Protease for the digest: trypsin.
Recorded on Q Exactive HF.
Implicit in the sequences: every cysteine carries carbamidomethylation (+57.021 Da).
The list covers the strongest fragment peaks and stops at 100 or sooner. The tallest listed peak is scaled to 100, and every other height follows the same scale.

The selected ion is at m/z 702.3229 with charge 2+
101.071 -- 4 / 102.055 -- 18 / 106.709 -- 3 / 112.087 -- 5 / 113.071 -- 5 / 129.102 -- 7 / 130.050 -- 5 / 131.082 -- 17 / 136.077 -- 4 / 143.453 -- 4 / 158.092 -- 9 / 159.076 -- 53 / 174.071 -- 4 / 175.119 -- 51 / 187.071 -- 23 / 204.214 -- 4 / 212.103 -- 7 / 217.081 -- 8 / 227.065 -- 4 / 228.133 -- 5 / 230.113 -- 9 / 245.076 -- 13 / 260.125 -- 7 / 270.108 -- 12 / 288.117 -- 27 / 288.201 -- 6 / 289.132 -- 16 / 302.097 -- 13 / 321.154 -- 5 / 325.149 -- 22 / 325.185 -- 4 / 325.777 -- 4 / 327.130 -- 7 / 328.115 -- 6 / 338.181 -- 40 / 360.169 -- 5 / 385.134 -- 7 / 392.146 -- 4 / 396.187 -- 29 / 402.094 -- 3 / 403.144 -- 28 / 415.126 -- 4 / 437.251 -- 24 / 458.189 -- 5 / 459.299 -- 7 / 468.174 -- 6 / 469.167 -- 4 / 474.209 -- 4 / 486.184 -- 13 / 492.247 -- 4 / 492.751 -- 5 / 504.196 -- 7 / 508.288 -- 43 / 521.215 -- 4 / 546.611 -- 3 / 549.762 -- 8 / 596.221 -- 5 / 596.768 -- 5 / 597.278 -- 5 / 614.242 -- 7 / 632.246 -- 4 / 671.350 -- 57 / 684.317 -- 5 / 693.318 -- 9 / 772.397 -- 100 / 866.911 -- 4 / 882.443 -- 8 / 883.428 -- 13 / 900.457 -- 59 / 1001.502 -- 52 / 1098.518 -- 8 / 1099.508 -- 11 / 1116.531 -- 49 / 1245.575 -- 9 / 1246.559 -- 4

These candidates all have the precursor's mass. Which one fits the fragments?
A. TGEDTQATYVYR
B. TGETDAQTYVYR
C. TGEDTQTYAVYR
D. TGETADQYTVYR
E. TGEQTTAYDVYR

Candidate C: TGEDTQTYAVYR. Number of matched b and y ions: 13 for A, 9 for B, 15 for C, 7 for D and 7 for E.

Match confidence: 99%
Assignments:
ion	m/z
imm. Q	101.071
imm. E	102.055
imm. R-NH3	112.087
a2	131.082
imm. Y	136.077
y1-NH3	158.092
b2	159.076
y1	175.119
int GE	187.071
int TQ-H2O	212.103
int DT	217.081
int ED-H2O	227.065
int TQ	230.113
int ED	245.076
a3	260.125
b3-H2O	270.108
b3	288.117
int GED	302.097
y2-NH3	321.154
y2	338.181
b4-H2O	385.134
b4	403.144
y3	437.251
b5-H2O	486.184
y8-H2O++	492.247
y8-H2O++ isotope	492.751
b5	504.196
y4	508.288
y9-H2O++	549.762
b6-H2O	614.242
b6	632.246
y5	671.350
p-H2O++	693.318
y6	772.397
y7-H2O	882.443
y7-NH3	883.428
y7	900.457
y8	1001.502
y9-H2O	1098.518
y9-NH3	1099.508
y9	1116.531
y10	1245.575